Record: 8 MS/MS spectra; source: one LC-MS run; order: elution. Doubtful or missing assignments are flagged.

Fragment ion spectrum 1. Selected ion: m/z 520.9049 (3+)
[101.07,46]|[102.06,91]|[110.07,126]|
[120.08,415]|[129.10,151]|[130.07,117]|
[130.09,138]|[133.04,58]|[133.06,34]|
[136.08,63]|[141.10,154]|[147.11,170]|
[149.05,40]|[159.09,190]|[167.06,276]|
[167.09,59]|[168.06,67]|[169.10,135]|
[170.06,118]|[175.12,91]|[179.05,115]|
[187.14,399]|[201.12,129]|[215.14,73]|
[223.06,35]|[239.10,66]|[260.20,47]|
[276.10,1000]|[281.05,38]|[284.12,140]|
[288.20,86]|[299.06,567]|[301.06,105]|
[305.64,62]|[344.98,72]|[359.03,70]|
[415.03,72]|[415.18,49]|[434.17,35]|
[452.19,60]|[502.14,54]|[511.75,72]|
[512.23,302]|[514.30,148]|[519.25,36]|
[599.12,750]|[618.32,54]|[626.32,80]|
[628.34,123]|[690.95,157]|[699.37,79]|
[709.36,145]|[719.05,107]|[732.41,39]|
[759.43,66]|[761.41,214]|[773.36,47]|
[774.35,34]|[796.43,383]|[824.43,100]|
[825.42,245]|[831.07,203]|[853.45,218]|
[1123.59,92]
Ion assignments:
  102.06 imm(E)
  110.07 imm(H)
  120.08 imm(F)
  129.10 y1-H2O
  130.09 y1-NH3
  141.10 a2
  147.11 y1
  169.10 b2
  260.20 y2
  284.12 b3
  512.23 b5
  626.32 y5
  773.36 y6
Possible peptides:
#1 PADLDFEM(ox)DNHIK [90%]

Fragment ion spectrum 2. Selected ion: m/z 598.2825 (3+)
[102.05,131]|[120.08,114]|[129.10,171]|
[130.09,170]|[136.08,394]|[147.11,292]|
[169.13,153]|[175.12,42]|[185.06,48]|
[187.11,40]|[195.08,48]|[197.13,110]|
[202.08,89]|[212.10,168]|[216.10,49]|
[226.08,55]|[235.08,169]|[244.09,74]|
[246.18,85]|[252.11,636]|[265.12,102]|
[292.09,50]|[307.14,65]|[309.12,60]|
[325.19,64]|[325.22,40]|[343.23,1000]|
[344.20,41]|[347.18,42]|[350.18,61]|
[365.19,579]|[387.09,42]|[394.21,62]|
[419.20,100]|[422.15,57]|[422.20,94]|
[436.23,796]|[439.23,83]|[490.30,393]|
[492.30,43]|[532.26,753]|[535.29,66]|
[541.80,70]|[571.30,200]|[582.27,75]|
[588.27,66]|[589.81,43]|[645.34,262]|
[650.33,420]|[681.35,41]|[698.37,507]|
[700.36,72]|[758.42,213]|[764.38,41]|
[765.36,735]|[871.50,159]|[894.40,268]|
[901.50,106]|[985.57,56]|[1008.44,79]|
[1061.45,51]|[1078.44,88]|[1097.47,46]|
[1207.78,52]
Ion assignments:
  102.05 imm(E)
  120.08 imm(F)
  129.10 y1-H2O
  130.09 y1-NH3
  136.08 imm(Y)
  147.11 y1
  169.13 internal-PV-CO
  187.11 internal-VS
  197.13 internal-PV
  202.08 internal-SN
  216.10 internal-NE-CO
  226.08 internal-NE-H2O
  235.08 b2-NH3
  244.09 internal-NE
  246.18 y2
  252.11 b2
  325.22 y3-H2O
  343.23 y3
  344.20 internal-FPV
  347.18 b3-H2O
  365.19 b3
  419.20 b4-NH3
  436.23 b4
  490.30 y4
  582.27 b5-NH3
  650.33 y5
  698.37 b6
  765.36 y6
  894.40 y7
  1008.44 y8
  1078.44 y9-NH3
Possible peptides:
#1 NHIAYVSNEN(deam)C(cam)FPVK [98%]

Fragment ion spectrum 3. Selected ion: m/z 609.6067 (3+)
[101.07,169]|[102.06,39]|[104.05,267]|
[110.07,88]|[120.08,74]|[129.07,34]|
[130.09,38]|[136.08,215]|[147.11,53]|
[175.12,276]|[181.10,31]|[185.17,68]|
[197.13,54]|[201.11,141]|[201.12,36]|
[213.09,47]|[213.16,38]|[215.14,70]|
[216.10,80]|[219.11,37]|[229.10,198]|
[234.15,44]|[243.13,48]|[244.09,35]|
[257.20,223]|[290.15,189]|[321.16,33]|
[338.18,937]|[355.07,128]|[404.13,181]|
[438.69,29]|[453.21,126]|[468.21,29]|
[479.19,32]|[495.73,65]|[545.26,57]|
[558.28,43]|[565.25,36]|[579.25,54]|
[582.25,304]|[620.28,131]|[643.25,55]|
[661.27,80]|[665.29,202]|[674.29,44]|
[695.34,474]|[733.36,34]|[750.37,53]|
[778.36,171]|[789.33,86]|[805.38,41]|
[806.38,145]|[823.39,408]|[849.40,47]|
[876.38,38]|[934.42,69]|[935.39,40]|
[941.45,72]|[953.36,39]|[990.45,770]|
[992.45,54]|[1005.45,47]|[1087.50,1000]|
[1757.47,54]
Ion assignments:
  101.07 imm(Q)
  102.06 imm(E)
  104.05 imm(M)
  136.08 imm(Y)
  175.12 y1
  215.14 internal-LE-CO
  216.10 internal-QS
  229.10 a2
  243.13 internal-LE
  321.16 y2-NH3
  338.18 y2
  404.13 b3
  438.69 b7++
  453.21 y3
  582.25 y4
  643.25 b5-H2O
  661.27 b5
  695.34 y5
  789.33 b6
  805.38 y6-H2O
  806.38 y6-NH3
  823.39 y6
  934.42 y7-NH3
Possible peptides:
#1 C(pyrocam)IM(ox)KEQSQQLEDYR [75%]

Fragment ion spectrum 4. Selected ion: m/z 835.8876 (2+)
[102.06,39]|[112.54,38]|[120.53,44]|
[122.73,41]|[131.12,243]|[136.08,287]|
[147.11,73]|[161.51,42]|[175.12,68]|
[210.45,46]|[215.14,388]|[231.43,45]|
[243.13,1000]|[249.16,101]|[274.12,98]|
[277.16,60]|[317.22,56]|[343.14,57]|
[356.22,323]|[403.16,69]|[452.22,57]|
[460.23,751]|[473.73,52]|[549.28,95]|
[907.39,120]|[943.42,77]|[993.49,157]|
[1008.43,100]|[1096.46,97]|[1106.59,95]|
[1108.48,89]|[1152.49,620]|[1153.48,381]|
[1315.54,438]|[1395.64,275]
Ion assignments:
  102.06 imm(E)
  136.08 imm(Y)
  175.12 y1
  215.14 a2
  243.13 b2
  249.16 internal-LY-CO
  277.16 internal-LY
  356.22 b3
  460.23 y3-H2O
  549.28 y4
  907.39 y7
  1008.43 y8
  1152.49 y10
Possible peptides:
#1 LELYGSTDQDAW(ox)TR [70%]

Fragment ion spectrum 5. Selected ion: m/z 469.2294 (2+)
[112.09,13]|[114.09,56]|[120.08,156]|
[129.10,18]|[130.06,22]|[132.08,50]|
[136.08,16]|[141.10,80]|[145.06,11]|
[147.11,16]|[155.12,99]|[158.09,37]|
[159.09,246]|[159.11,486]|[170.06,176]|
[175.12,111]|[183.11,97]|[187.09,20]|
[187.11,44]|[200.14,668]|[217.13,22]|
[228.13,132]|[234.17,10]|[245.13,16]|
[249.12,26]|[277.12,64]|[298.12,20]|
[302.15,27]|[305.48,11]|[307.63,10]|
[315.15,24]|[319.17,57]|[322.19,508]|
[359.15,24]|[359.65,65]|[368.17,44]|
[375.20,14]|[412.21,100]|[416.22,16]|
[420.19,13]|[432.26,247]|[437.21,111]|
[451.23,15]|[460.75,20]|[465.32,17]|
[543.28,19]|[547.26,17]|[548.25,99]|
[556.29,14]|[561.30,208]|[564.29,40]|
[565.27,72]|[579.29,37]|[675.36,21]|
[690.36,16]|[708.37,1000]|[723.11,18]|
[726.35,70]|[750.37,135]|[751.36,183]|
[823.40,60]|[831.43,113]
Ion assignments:
  112.09 imm(R-NH3)
  120.08 imm(F)
  158.09 y1-NH3
  159.09 imm(W)
  159.11 a2
  175.12 y1
  187.11 b2
  322.19 y2
  437.21 y3
  547.26 y4-H2O
  548.25 y4-NH3
  565.27 y4
  751.36 y5
Possible peptides:
#1 SVWQN(deam)FR [99%]

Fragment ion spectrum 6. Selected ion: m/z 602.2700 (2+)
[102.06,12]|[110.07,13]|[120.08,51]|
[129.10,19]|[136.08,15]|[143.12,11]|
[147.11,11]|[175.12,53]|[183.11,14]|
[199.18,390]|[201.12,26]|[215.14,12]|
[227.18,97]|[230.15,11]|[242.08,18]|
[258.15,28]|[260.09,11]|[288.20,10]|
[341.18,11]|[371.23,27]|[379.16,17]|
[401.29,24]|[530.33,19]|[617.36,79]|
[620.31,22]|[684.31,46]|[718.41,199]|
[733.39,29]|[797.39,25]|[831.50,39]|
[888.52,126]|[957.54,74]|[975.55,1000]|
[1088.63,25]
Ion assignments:
  102.06 imm(E)
  120.08 imm(F)
  129.10 y1-H2O
  147.11 y1
  230.15 y2-CH4SO
  242.08 b3-H2O
  260.09 b3
  620.31 y6-CH4SO
  684.31 y6
  733.39 y7-CH4SO
  797.39 y7
Possible peptides:
#1 N(deam)SGFLGGEFM(ox)K [70%]

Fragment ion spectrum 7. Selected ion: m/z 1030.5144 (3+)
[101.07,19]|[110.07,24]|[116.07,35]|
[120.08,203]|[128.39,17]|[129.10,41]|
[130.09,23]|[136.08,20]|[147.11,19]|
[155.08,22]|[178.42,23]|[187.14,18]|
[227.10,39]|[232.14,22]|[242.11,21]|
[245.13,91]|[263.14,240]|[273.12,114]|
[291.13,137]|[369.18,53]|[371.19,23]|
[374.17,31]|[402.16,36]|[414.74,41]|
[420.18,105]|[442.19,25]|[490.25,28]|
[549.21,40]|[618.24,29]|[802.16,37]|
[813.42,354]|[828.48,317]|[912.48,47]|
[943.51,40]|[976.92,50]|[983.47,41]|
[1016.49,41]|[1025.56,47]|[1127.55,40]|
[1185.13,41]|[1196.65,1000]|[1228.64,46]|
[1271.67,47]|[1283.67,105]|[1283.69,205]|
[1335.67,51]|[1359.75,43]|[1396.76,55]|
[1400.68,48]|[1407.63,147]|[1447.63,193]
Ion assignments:
  110.07 imm(H)
  116.07 a1
  120.08 imm(F)
  129.10 y1-H2O
  130.09 y1-NH3
  147.11 y1
  155.08 internal-PG
  227.10 internal-PE
  242.11 internal-SPG
  263.14 a2
  273.12 b2-H2O
  291.13 b2
  369.18 internal-PGVD
  402.16 b3-H2O
  414.74 y7++
  420.18 b3
  490.25 y4
  549.21 b4
  618.24 b5-H2O
  828.48 y7
  943.51 y8
  1025.56 y9-NH3
  1196.65 y11
  1283.69 y12
  1335.67 y24++
  1396.76 y13
  1447.63 b12
Possible peptides:
#1 (ac)-TFEESSPETHIFFVLSPGVDPLKDVEK [40%]

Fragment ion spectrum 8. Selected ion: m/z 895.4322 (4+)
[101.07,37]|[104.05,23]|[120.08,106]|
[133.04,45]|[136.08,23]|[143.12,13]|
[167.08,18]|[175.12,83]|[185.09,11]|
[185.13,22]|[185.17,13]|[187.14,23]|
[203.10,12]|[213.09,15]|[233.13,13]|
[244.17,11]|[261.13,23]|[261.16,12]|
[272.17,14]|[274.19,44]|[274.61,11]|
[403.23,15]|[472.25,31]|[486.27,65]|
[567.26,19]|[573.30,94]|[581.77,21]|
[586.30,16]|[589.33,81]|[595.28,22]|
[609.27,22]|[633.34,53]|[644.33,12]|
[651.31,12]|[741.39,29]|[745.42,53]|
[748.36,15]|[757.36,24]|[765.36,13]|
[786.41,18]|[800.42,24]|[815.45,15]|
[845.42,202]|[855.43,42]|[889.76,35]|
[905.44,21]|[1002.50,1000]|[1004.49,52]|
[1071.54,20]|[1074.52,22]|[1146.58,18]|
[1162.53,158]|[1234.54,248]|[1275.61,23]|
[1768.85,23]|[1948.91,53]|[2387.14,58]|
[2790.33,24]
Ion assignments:
  101.07 imm(Q)
  104.05 imm(M)
  120.08 imm(F)
  133.04 imm(C(cam))
  167.08 internal-SP-H2O
  175.12 y1
  185.09 internal-SP
  185.13 internal-AL
  274.19 y2
  403.23 y3
  472.25 b4
  581.77 y10++
  589.33 y5
  745.42 y7
  748.36 b14-H2O++
  757.36 b14++
  905.44 y8
  1002.50 y9
  1162.53 y10
  1275.61 y11
Possible peptides:
#1 RLSDSPAN(deam)QMTPTIFAQSAVDALC(cam)PC(cam)GVSVEVR selected as M+1 [60%]
#2 RLSDSPANQ(deam)MTPTIFAQSAVDALC(cam)PC(cam)GVSVEVR selected as M+1 [15%]
#3 RLSDSPANQMTPTIFAQSAVDALC(cam)PC(cam)GVSVEVR selected as M+2 [10%]
#4 RLSDSPANQMTPTIFAQ(deam)SAVDALC(cam)PC(cam)GVSVEVR selected as M+1 [5%]
Deamidation and a 13C precursor both add about 1 Da.

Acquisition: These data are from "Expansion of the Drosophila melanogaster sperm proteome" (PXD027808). Material from Drosophila melanogaster was analysed. Recorded for this sample: strain: w1118; material: sperm from seminal vesicles; time: 7 days old; medium: cornmeal medium. Proteolysis: trypsin. Acquisition was done on Q Exactive.